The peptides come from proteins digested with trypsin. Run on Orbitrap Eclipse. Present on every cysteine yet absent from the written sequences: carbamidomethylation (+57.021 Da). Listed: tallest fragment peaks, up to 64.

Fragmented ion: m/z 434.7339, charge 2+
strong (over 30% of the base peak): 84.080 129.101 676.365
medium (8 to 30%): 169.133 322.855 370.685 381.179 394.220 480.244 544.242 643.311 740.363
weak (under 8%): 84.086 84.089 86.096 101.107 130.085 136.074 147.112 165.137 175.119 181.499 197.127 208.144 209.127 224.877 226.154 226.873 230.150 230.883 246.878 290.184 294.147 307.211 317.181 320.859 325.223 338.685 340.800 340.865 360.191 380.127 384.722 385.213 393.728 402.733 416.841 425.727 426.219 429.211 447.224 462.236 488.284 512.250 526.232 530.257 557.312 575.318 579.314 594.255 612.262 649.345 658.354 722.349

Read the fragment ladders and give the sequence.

From precursor m/z 434.7339 and charge 2+, the neutral mass comes to 867.453 Da.

The y series is read from the C-terminus and starts from water plus a proton (19.018):
y1 147.112: +128.094 = K
y2 294.147: +147.035 = M(+15.99)
y3 381.179: +87.032 = S
y4 544.242: +163.063 = Y
y5 643.311: +99.069 = V
y6 740.363: +97.052 = P
Last y ion to whole peptide (MH+): 128.10 = K

b ladder from the N-terminus, baseline proton = 1.007:
b2 226.154: +225.147 = a mass that would fit K + P
b3 325.223: +99.069 = V
b4 488.284: +163.061 = Y
b5 575.318: +87.034 = S
b6 722.349: +147.031 = M(+15.99)
From the final b ion to the whole peptide (MH+ minus water): 128.10 = K

The assignment is KPVYSM[+15.9949]K, and calculation gives its mass as 867.452 Da.

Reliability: 99%
Peak assignments:
* 84.080 = imm. K-NH3
* 676.365 = y6-CH4SO+
* 129.101 = y1-H2O+
* 740.363 = y6+
* 544.242 = y4+
* 370.685 = y6++
* 480.244 = y4-CH4SO+
* 643.311 = y5+
* 381.179 = y3+
* 402.733 = prec-CH4SO++
* 579.314 = y5-CH4SO+
* 426.219 = prec-NH3++
* 147.112 = y1+
* 317.181 = y3-CH4SO+
* 338.685 = y6-CH4SO++
* 658.354 = b6-CH4SO+
* 294.147 = y2+
* 425.727 = prec-H2O++
* 360.191 = internal PVY
* 130.085 = y1-NH3+
* 447.224 = internal PVYS
* 722.349 = b6+
* 307.211 = b3-H2O+
* 226.154 = b2+
* 230.150 = y2-CH4SO+
* 136.074 = imm. Y
* 526.232 = y4-H2O+
* 101.107 = a1+
* 208.144 = b2-H2O+
* 325.223 = b3+
* 209.127 = b2-NH3+
* 575.318 = b5+
* 557.312 = b5-H2O+
* 488.284 = b4+
* 594.255 = internal PVYSM[+15.9949]